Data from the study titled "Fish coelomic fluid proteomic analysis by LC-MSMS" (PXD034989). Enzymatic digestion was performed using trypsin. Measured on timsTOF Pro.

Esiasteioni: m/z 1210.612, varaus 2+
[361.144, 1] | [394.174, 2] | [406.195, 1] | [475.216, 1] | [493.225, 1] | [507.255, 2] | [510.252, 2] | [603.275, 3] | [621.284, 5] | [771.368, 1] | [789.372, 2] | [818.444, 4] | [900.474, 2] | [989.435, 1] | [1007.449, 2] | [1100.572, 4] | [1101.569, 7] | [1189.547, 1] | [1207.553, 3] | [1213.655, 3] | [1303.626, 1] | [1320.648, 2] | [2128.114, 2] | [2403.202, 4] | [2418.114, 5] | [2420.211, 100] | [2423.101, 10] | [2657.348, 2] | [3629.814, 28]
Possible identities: {"YELSQPASMTVLPGQPLTISC[+57.0215]K": "almost certain"}
Share of listed intensity explained: 71%; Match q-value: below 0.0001
Labelled peaks: 2420.211 [parent]; 621.284 [b5]; 818.444 [y7]; 1100.572 [y10]; 1213.655 [y11]; 1207.553 [b11]; 603.275 [b5-H2O]; 507.255 [y4]; 1320.648 [b12]; 1007.449 [b9]; 2128.114 [y20]; 789.372 [b7]; 900.474 [y17²⁺]; 394.174 [y3]; 771.368 [b7-H2O]; 1189.547 [b11-H2O]; 475.216 [b4-H2O]; 1303.626 [b12-NH3]; 989.435 [b9-H2O]; 493.225 [b4]; 406.195 [b3]